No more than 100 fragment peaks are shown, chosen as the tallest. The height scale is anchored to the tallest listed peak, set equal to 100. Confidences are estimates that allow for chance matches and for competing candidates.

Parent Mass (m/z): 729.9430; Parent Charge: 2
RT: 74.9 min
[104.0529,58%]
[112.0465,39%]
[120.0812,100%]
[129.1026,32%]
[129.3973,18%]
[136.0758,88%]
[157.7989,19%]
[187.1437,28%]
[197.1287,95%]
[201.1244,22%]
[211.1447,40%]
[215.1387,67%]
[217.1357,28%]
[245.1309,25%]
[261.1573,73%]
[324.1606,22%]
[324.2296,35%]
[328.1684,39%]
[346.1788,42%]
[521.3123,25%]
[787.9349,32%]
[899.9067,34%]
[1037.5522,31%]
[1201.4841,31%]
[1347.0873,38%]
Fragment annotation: [(104.0529, "imm(M)"), (120.0812, "imm(F)"), (129.1026, "y1-H2O"), (187.1437, "a2"), (197.1287, "b2-H2O"), (211.1447, "int PL"), (215.1387, "b2"), (217.1357, "int ML-CO"), (245.1309, "int ML"), (261.1573, "y2"), (324.2296, "int PLL"), (328.1684, "b3-H2O"), (346.1788, "b3"), (521.3123, "y4")]
Proposed peptide: ITMLLGVPLLFNK
Estimated confidence: 90%
Modifications: none
Elemental formula: C70H119N15O16S
Calculated monoisotopic mass: 1457.8680 Da
Matched intensity: 65%
Backbone bonds with an ion: 4 of 12
Precursor neutral mass: 1457.871 Da

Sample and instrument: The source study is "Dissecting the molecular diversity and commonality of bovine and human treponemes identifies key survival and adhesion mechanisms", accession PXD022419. Conditions of this sample: organism: Treponema pedis; material: cell pellet. Digestion was done with trypsin. Run on Q Exactive.